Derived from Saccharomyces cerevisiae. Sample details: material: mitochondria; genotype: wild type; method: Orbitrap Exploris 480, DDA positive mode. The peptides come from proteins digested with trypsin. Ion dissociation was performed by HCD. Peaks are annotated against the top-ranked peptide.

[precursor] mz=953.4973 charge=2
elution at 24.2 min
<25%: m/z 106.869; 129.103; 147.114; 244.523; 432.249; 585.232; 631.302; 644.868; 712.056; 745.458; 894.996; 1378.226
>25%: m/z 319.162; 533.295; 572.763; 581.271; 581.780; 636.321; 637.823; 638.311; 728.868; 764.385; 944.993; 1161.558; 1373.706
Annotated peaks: 147.114 y1, 319.162 y3, 432.249 y4, 533.295 y5, 745.458 y7, 636.321 b5, 764.385 b6, 1161.558 b10, 581.271 b10^2+, 637.823 b11^2+, 1373.706 b12, 129.103 y1-H2O, 572.763 b10-NH3^2+, 728.868 b13-H2O^2+, 944.993 precursor-NH3^2+
Call: RHLNDQPNADIVTIGDK
Estimated confidence: 99%
Close rivals: nothing close
Mods: none
Formula: C80H132N26O28
Theoretical neutral mass: 1904.9704 Da
Precursor mass error: +5.0 ppm
Matched intensity: 74%
Bond coverage: 8 of 16
Precursor neutral mass: 1904.980 Da